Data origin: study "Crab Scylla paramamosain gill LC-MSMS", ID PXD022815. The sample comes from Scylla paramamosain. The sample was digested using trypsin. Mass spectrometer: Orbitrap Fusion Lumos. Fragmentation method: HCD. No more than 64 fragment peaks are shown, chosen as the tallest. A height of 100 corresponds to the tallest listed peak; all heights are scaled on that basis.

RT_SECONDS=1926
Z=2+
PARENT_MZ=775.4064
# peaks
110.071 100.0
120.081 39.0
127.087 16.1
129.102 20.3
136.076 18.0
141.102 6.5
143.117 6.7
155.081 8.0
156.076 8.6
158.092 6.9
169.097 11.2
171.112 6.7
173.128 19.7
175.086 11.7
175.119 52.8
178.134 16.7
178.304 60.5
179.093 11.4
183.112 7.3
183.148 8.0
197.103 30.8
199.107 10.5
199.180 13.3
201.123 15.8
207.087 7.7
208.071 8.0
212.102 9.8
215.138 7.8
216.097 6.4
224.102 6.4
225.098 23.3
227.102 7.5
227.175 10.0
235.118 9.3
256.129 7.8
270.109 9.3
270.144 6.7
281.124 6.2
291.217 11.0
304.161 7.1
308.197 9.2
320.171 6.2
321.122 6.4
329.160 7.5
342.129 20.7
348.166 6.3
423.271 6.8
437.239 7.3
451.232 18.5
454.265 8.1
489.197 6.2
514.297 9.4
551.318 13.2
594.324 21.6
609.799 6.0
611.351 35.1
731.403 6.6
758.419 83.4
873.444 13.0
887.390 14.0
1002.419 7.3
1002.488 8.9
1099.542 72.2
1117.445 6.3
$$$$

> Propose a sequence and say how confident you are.
ILSHPEDFPPIER [almost certain]

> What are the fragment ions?
- 110.07: imm H
- 120.08: imm F
- 158.09: y1-NH3
- 173.13: int LS-CO
- 175.12: y1
- 183.11: int LS-H2O
- 197.10: int SH-CO
- 199.11: int PE-CO
- 199.18: a2
- 201.12: int LS
- 207.09: int SH-H2O
- 225.10: int SH
- 227.10: int PE
- 227.18: b2
- 235.12: int HP
- 304.16: y2
- 308.20: int PPI
- 342.13: int PED
- 437.24: int PPIE
- 489.20: int PEDF
- 514.30: y4
- 594.32: y5-NH3
- 609.80: y10-H2O²⁺
- 611.35: y5
- 758.42: y6
- 873.44: y7
- 1002.49: y8
- 1099.54: y9

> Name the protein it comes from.
NADH dehydrogenase [ubiquinone] 1 subunit C2 (O3P69_017206, A0AAW0TZ57), residues 95 to 107.

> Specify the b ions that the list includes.
b2.

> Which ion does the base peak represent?
The m/z 110.071 peak is imm H, meaning the immonium ion of histidine.